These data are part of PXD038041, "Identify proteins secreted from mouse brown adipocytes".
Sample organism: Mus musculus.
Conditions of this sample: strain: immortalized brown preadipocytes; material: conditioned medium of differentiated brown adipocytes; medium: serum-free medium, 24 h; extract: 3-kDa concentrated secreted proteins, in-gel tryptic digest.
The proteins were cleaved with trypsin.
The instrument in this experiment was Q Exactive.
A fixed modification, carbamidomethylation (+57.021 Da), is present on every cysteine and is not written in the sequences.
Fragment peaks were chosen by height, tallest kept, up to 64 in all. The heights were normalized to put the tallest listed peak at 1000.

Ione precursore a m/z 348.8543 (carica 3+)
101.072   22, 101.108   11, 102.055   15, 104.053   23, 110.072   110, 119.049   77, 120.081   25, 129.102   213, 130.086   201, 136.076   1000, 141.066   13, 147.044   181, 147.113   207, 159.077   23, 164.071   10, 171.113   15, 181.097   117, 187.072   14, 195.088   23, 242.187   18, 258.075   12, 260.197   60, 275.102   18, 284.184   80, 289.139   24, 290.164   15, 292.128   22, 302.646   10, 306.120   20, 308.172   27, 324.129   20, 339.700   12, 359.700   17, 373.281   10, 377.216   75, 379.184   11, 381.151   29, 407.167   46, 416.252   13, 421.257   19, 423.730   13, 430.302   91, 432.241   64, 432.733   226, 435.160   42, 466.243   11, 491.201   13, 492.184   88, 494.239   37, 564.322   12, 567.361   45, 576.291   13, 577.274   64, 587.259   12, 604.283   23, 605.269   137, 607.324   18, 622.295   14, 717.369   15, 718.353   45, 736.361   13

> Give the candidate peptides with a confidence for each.
YQGEHGLLK [confident]

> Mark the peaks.
y1 147.11; y2 260.20; y3 373.28; y4 430.30; y5 567.36; y5²⁺ 284.18; y7²⁺ 377.22; b2 292.13; y1-H2O 129.10; y1-NH3 130.09; y2-H2O 242.19; y6-H2O²⁺ 339.70; y8-H2O²⁺ 432.24; y8-NH3²⁺ 432.73; b2-NH3 275.10; int GE-CO 159.08; int GL 171.11; int GE 187.07; int HG 195.09; int GEH-H2O 306.12; int HGL 308.17; int GEH 324.13; int GEHG 381.15; int HGLL 421.26; Imm-Q 101.07; Imm-K 101.11; Imm-E 102.06; Imm-H 110.07; Imm-Y 136.08

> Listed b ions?
b2.

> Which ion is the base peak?
The identity of the m/z 136.076 peak is Imm-Y: the immonium ion of tyrosine.

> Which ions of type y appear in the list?
y1, y2, y3, y4, y5 and y7.

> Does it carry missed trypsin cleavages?
Missed sites: 0.